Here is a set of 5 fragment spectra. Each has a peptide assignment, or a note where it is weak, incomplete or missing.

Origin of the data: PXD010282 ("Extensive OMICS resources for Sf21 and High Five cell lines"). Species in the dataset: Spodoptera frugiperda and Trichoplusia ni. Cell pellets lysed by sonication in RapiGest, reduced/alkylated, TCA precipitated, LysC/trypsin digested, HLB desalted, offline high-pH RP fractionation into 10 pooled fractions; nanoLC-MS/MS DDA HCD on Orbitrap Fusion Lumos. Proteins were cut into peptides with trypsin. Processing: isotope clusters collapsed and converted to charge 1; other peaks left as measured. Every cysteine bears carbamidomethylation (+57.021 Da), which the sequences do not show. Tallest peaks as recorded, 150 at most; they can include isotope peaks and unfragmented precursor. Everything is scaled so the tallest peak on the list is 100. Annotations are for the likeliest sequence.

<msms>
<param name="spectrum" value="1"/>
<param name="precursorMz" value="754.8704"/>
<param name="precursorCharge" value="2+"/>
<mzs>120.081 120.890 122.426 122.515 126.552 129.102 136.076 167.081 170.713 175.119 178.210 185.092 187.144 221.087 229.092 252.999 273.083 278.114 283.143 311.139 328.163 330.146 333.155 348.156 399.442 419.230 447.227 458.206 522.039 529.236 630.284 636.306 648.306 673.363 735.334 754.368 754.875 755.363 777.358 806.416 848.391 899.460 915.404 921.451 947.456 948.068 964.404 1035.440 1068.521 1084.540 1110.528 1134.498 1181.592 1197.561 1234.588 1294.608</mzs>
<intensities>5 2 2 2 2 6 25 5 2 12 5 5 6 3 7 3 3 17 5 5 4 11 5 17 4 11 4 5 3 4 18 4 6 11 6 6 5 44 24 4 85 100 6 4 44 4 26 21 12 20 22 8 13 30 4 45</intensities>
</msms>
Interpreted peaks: 175.119 y1 +R; 458.206 y4 +D[Dehydrated]GE; 529.236 y5 +A; 630.284 y6 +T; 777.358 y7 +F; 848.391 y8 +A; 947.456 y9 +V; 1110.528 y10 +Y; 1197.561 y11 +S; 1294.608 y12 +P; 187.144 a2; 754.875 p++; 167.081 int PS-H2O; 185.092 int PS; 330.146 int PSY-H2O; 348.156 int PSY; 419.230 int VAFT; 447.227 int PSYV; 120.081 Imm-F; 136.076 Imm-Y
Candidates:
1. ITPSYVAFTAD[Dehydrated]GER, probability 55%
2. ITPSYVAFTADGE[Dehydrated]R, probability 30%
3. anything else, probability 15%
Same sequence; the site is what is uncertain.
Observed mass: 1507.726 Da

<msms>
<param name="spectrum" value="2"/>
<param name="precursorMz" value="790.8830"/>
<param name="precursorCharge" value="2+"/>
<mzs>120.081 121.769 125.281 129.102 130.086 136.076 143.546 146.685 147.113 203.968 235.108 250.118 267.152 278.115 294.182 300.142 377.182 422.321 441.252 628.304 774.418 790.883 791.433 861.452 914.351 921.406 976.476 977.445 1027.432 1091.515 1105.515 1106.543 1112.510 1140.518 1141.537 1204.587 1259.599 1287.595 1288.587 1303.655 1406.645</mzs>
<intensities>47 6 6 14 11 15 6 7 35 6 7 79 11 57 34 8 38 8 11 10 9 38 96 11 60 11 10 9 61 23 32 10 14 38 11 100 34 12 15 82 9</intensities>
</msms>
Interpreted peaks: 147.113 y1 +K; 294.182 y2 +F; 441.252 y3 +F; 861.452 y7; 976.476 y8 +D; 1105.515 y9 +E; 1204.587 y10 +V; 1303.655 y11 +V; 278.115 b2 +NY; 377.182 b3 +V; 914.351 b8; 1027.432 b9 +I; 1140.518 b10 +I; 1287.595 b11 +F; 129.102 y1-H2O; 130.086 y1-NH3; 250.118 a2; 1259.599 a11; 790.883 p++; 120.081 Imm-F; 136.076 Imm-Y
Candidates:
1. NYVVEDGDIIFFK plus a sodium ion in place of a proton (+21.982 Da), site not determined, probability 90%
Observed mass: 1579.751 Da

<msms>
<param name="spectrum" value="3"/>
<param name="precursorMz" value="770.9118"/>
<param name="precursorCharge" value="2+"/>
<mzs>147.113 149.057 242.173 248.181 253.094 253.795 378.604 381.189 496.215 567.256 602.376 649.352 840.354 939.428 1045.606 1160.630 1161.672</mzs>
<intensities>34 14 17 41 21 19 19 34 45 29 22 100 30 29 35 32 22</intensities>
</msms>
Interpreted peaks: 147.113 y1 +K; 602.376 y6; 1045.606 y10; 1160.630 y11 +D; 649.352 y12++ +H; 381.189 b3 +[Carbamyl]-SLH; 496.215 b4 +D; 567.256 b5 +A; 840.354 b7 +LC; 939.428 b8 +V; 253.094 int HD
Candidates:
1. [Carbamyl]-SLHDALCVLAATVK, probability 85%
2. anything else, probability 15%
PTMs: carbamylation on the N-terminus; Monoisotopic mass: 1539.8079 Da; Mass error: +0.7 ppm; Observed mass: 1539.809 Da; Order not fixed by the main ion series: S1-L2, L6-C7, L9-V13

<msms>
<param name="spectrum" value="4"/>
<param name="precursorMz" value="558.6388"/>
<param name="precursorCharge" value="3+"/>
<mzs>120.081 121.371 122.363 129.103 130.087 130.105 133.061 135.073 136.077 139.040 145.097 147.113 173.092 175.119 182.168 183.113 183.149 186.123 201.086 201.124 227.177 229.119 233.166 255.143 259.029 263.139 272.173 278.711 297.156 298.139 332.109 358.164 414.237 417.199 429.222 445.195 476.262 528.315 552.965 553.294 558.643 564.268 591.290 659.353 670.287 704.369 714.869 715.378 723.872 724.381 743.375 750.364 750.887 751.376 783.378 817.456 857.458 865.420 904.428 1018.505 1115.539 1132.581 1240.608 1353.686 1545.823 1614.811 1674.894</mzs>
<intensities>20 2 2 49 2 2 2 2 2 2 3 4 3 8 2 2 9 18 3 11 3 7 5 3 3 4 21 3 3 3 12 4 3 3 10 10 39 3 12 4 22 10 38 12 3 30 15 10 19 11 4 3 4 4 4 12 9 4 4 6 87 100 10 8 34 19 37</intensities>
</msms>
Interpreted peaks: 175.119 y1 +R; 272.173 y2 +P; 476.262 y4 +GF; 591.290 y5 +D; 704.369 y6 +L; 817.456 y7 +L; 1132.581 y9 +PW[Dioxidation]; 659.353 y11++ +GK; 723.872 y12++ +E; 1545.823 y13 +V; 414.237 b4; 857.458 b7 +KPW[Dioxidation]; 255.143 y2-NH3; 1018.505 y8-NH3; 1115.539 y9-NH3; 714.869 y12-H2O++; 552.965 p-NH3+++; 558.643 p+++; 186.123 int GK; 201.124 int VE-CO; 227.177 int LL; 229.119 int VE; 120.081 Imm-F; 724.381 y12++ 13C
Candidates:
1. KVEGKPW[Dioxidation]LLDGFPR, probability 90%
PTMs: dioxidation on W7; Monoisotopic mass: 1672.8937 Da; Mass error: +0.5 ppm; Species: Trichoplusia ni; Observed mass: 1672.895 Da; Order not fixed by the main ion series: P6-W7, G11-F12

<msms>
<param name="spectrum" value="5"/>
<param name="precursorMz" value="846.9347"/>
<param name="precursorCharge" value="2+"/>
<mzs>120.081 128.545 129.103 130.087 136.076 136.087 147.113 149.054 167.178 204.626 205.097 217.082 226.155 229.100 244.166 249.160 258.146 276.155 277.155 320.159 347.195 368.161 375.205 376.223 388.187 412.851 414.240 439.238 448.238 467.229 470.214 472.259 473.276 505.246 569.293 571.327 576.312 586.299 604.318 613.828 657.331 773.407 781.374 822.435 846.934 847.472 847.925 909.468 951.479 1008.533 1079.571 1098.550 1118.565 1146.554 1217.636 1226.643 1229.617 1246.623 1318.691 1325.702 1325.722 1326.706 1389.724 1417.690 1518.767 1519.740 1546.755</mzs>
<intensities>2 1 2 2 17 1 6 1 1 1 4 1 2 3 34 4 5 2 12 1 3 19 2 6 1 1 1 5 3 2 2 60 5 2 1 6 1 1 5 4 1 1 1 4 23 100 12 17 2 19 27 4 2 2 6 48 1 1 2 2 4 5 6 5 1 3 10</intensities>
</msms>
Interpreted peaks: nothing assigned
Candidates: unknown
Observed mass: 1691.855 Da